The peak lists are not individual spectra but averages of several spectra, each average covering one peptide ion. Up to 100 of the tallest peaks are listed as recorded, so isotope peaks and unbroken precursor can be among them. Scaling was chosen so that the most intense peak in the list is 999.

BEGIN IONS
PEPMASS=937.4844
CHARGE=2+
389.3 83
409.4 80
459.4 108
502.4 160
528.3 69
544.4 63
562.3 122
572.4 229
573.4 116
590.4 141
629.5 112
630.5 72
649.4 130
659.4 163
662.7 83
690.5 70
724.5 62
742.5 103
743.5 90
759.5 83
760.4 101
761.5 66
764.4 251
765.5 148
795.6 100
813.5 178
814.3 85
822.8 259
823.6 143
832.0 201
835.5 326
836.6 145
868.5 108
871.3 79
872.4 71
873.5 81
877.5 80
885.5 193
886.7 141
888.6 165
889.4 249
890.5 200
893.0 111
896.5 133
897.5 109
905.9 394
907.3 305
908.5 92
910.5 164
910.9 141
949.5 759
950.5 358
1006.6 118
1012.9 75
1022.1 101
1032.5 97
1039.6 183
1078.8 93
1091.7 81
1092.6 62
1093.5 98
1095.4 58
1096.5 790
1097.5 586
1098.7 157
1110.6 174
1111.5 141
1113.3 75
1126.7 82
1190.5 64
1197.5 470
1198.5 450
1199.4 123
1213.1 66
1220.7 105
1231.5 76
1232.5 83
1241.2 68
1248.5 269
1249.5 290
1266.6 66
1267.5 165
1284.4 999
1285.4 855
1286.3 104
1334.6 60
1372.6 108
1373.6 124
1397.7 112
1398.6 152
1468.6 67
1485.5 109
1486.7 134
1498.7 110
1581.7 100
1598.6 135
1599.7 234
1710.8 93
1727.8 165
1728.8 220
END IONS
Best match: LVYTLSTFNADM[Oxidation]LLEK
Conf.: very strong
Modified residues: oxidation on M12 | Chemical formula: C85H136N18O27S | Calculated mass: 1872.9543 Da | Share of listed intensity explained: 39% | Protein match: PEP-dependent dihydroxyacetone kinase, phosphoryl donor subunit DhaM (dhaM, P37349) | Residues: 176-191 | Stretches of unproven order: L1-Y3, L14-E15
Peak annotations:
1096.5 → y_9
949.5 → y_8
1097.5 → y_9 isotope
1197.5 → y_10
950.5 → y_8 isotope
835.5 → y_7
764.4 → y_6
572.4 → b_5-H2O
1728.8 → b_15 isotope
1039.6 → b_9
1110.6 → b_10
1727.8 → b_15
659.4 → b_6-H2O
502.4 → y_4
765.5 → y_6 isotope
836.6 → y_7 isotope
590.4 → b_5
1111.5 → b_10 isotope
649.4 → y_5
562.3 → a_5
573.4 → b_5-H2O isotope
1397.7 → y_12
1498.7 → y_13
1372.6 → b_12
760.4 → b_7-H2O
1093.5 → b_10-NH3
1710.8 → b_15-NH3
389.3 → y_3
690.5 → y_12-H2O++
1468.6 → b_13-NH3
1266.6 → y_11-H2O

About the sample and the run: This sample is of Escherichia coli origin. Fragmentation: CID. Expect fragment mass errors of up to 0.5 m/z.